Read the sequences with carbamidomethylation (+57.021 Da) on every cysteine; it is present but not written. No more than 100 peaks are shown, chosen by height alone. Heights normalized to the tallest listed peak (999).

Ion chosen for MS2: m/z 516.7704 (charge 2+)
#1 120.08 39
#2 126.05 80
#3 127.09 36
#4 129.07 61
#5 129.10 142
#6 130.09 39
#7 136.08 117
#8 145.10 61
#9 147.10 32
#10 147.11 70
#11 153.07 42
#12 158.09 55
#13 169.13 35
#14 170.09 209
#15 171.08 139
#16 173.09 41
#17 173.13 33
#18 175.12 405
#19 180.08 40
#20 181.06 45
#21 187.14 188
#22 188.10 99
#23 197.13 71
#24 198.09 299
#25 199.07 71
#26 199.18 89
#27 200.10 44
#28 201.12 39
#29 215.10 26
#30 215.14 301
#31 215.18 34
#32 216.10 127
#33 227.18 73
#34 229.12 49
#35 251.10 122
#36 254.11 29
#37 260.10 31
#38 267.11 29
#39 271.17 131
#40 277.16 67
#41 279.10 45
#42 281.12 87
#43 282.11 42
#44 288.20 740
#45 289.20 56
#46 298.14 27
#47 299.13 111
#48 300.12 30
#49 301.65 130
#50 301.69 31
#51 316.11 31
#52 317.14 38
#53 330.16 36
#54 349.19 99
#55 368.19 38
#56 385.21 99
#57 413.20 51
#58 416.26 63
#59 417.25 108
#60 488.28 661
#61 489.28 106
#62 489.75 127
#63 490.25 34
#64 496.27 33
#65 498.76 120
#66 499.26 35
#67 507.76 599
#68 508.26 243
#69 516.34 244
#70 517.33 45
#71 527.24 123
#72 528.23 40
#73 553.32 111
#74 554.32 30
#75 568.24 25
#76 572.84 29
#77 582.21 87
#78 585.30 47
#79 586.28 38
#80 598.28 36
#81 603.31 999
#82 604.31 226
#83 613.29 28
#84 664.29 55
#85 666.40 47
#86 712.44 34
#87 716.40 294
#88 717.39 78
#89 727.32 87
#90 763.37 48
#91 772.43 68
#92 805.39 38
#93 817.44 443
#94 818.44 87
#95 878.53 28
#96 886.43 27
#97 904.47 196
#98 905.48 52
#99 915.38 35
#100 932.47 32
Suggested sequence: QSTLDAEIR 0.99
Elemental formula: C42H73N13O17
Monoisotopic mass: 1031.5247 Da
Error: +1.5 ppm
Matched intensity: 65%
Cleavages seen: 8 of 8
Neutral mass: 1031.526 Da
Specificity: one end was not made by the enzyme
Order not fixed by the main ion series: none
Fragment annotation: 175.12: y1, 288.20: y2, 417.25: y3, 488.28: y4, 603.31: y5, 716.40: y6, 817.44: y7, 904.47: y8, 216.10: b2, 317.14: b3, 158.09: y1-NH3, 271.17: y2-NH3, 585.30: y5-H2O, 586.28: y5-NH3, 198.09: b2-H2O, 199.07: b2-NH3, 299.13: b3-H2O, 300.12: b3-NH3, 413.20: b4-NH3, 527.24: b5-H2O, 528.23: b5-NH3, 598.28: b6-H2O, 727.32: b7-H2O, 188.10: a2, 507.76: prec-H2O 2+, 187.14: int TL-CO, 197.13: int TL-H2O, 201.12: int LD-CO, 215.14: int TL, 229.12: int LD, 316.11: int DAE, 330.16: int TLD, 289.20: y2 iso1, 508.26: prec-H2O 2+ iso1, 604.31: y5 iso1, 717.39: y6 iso1, 818.44: y7 iso1, 905.48: y8 iso1

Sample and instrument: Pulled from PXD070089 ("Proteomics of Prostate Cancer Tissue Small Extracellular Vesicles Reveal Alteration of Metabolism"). The sample was prepared from Mus musculus. sEVs isolated by ultracentrifugation with an iodixanol cushion; urea lysis, reduction and alkylation, acetone precipitation, trypsin digestion, C18 desalting; label-free LC-MS/MS on a Q Exactive HF. The sample: material: prostate tissue small extracellular vesicles; extract: ultracentrifugation with iodixanol density cushion. Proteins were cut into peptides with trypsin. Instrument: Q Exactive HF, HCD.